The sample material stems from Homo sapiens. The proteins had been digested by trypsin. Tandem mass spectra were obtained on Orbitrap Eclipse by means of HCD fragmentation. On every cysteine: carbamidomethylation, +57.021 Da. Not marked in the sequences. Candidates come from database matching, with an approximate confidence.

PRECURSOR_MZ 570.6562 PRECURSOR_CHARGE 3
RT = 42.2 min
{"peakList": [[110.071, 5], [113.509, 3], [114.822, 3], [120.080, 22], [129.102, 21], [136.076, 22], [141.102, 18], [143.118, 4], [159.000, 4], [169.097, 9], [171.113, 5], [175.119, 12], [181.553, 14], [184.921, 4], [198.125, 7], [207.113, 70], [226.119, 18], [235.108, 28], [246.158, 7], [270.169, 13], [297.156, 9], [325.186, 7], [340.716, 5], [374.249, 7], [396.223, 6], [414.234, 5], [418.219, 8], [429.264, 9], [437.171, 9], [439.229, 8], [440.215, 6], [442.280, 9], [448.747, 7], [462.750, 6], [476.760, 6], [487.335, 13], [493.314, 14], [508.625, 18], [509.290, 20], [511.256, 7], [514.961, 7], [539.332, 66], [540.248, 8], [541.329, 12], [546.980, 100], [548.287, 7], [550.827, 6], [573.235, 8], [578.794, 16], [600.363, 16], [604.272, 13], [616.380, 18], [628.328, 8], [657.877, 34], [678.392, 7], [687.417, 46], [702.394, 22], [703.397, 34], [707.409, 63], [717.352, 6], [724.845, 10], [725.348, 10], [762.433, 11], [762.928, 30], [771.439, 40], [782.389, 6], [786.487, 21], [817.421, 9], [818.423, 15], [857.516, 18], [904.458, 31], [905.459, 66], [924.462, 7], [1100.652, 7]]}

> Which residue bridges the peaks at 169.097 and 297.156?
The two peaks differ by 128.059; this matches glutamine (Q), residue mass 128.059.

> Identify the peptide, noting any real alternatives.
APQVDVDKAVAELKAR
Confidence in the match: very strong

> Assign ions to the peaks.
141.10: a2; 169.10: b2; 175.12: y1; 246.16: y2; 297.16: b3; 325.19: int(PQV); 374.25: y3; 396.22: b4; 414.23: int(VDKA); 418.22: b8-H2O++; 429.26: y8++; 440.22: int(PQVD); 462.75: b9++; 487.34: y4; 493.31: y9++; 511.26: b5; 546.98: y15+++; 550.83: y10++; 600.36: y11++; 616.38: y5; 657.88: y12++; 687.42: y6; 707.41: y13++; 725.35: b7; 762.43: y14-H2O++; 762.93: y14-NH3++; 771.44: y14++; 786.49: y7; 857.52: y8; 924.46: b9; 1100.65: y10